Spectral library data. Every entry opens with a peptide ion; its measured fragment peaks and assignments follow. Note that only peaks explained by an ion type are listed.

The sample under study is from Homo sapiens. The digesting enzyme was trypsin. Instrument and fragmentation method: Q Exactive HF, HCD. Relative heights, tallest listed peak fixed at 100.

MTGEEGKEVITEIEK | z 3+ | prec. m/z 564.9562
BEGIN PEAKS
129.103 : 100 (y1-H2O)
130.087 : 32 (y1-NH3)
131.082 : 5 (int TG-CO)
141.066 : 12 (int TG-H2O)
147.113 : 41 (y1)
159.077 : 35 (int TG)
169.061 : 5 (int GE-H2O)
185.165 : 5 (int VI-CO)
186.124 : 30 (int GK)
187.072 : 34 (int GE)
197.129 : 12 (int IT-H2O)
203.103 : 6 (int TE-CO)
205.101 : 63 (a2)
213.087 : 8 (int TE-H2O)
213.160 : 5 (int VI)
215.085 : 5 (b2-H2O)
215.140 : 13 (int IT)
231.098 : 31 (int TE)
233.096 : 26 (b2)
241.083 : 10 (int EE-H2O)
243.135 : 11 (int EI)
258.146 : 67 (y2-H2O)
259.094 : 11 (int EE)
270.109 : 8 (int TGE-H2O)
272.108 : 7 (b3-H2O)
276.156 : 54 (y2)
288.120 : 19 (int TGE)
297.156 : 17 (int EGK-H2O)
298.105 : 11 (int GEE-H2O)
315.167 : 16 (int EGK)
316.114 : 13 (int GEE)
326.171 : 12 (int ITE-H2O)
344.182 : 21 (int ITE)
389.240 : 44 (y3)
414.238 : 7 (int GKEV)
417.161 : 8 (int TGEE)
443.251 : 11 (int EVIT)
473.228 : 12 (int TEIE)
500.273 : 10 (y4-H2O)
518.284 : 26 (y4)
619.332 : 80 (y5)
628.841 : 10 (y11-H2O 2+)
637.847 : 8 (y11 2+)
638.354 : 9 (y11 2+ 13C)
722.374 : 5 (y13-NH3 2+)
730.880 : 22 (y13 2+)
732.420 : 53 (y6)
781.403 : 24 (y14 2+)
844.349 : 9 (b8-H2O)
862.362 : 13 (b8)
960.530 : 42 (y8)
1088.616 : 7 (y9)
1145.647 : 18 (y10)
1274.692 : 7 (y11)
END PEAKS
Reliability: fairly high, 90%

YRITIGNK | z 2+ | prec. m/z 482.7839
BEGIN PEAKS
129.103 : 100 (y1-H2O)
130.087 : 34 (y1-NH3)
136.076 : 24 (imm Y)
147.113 : 36 (y1)
244.129 : 6 (y2-NH3)
261.157 : 6 (y2)
285.157 : 10 (int IGN)
301.152 : 4 (y3-NH3)
303.146 : 36 (b2-NH3)
318.181 : 7 (y3)
320.172 : 18 (b2)
405.261 : 4 (a3)
416.233 : 7 (b3-NH3)
431.260 : 4 (y4)
474.270 : 5 (precursor-NH3 2+)
506.313 : 8 (a4)
516.296 : 6 (b4-H2O)
517.282 : 7 (b4-NH3)
534.304 : 20 (b4)
619.394 : 24 (a5)
647.388 : 7 (b5)
676.419 : 12 (a6)
687.390 : 5 (b6-NH3)
704.411 : 23 (b6)
790.457 : 12 (a7)
818.451 : 19 (b7)
END PEAKS
Reliability: high, 99%

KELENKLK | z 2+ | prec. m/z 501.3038
BEGIN PEAKS
129.103 : 100 (y1-H2O)
130.087 : 18 (y1-NH3)
147.113 : 20 (y1)
240.135 : 14 (b2-H2O)
241.118 : 8 (b2-NH3)
242.187 : 2 (y2-H2O)
258.146 : 6 (b2)
260.198 : 11 (y2)
353.218 : 2 (b3-H2O)
356.230 : 5 (int NKL)
357.178 : 2 (int LEN)
371.231 : 3 (b3)
388.292 : 6 (y3)
419.244 : 1 (b7-H2O 2+)
428.252 : 2 (b7 2+)
483.245 : 2 (b4-NH3)
492.302 : 2 (precursor-H2O 2+)
492.793 : 12 (precursor-NH3 2+)
597.290 : 7 (b5-NH3)
613.367 : 2 (y5-H2O)
614.319 : 5 (b5)
631.383 : 12 (y5)
725.384 : 2 (b6-NH3)
742.419 : 9 (b6)
744.466 : 32 (y6)
837.482 : 7 (b7-H2O)
838.474 : 7 (b7-NH3)
855.494 : 12 (b7)
856.484 : 8 (y7-NH3)
873.506 : 30 (y7)
END PEAKS
Reliability: high, 99%

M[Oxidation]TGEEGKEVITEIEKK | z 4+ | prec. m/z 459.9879
BEGIN PEAKS
129.103 : 100 (y1-H2O)
130.087 : 19 (y1-NH3)
147.113 : 25 (y1)
185.093 : 8 (b2-CH4SO)
249.091 : 9 (b2)
257.198 : 7 (y2-H2O)
275.209 : 41 (y2)
297.156 : 7 (int EGK-H2O)
315.167 : 4 (int EGK)
344.182 : 4 (int ITE)
371.233 : 4 (int IEK)
374.218 : 9 (y6 2+)
386.243 : 26 (y3-H2O)
404.251 : 23 (y3)
414.235 : 9 (int GKEV)
470.296 : 4 (int KEVI)
473.226 : 8 (int TEIE)
517.337 : 37 (y4)
628.368 : 15 (y5-H2O)
646.378 : 26 (y5)
747.428 : 51 (y6)
860.347 : 3 (b8-H2O)
860.508 : 7 (y7)
878.362 : 8 (b8)
END PEAKS
Reliability: high, 99%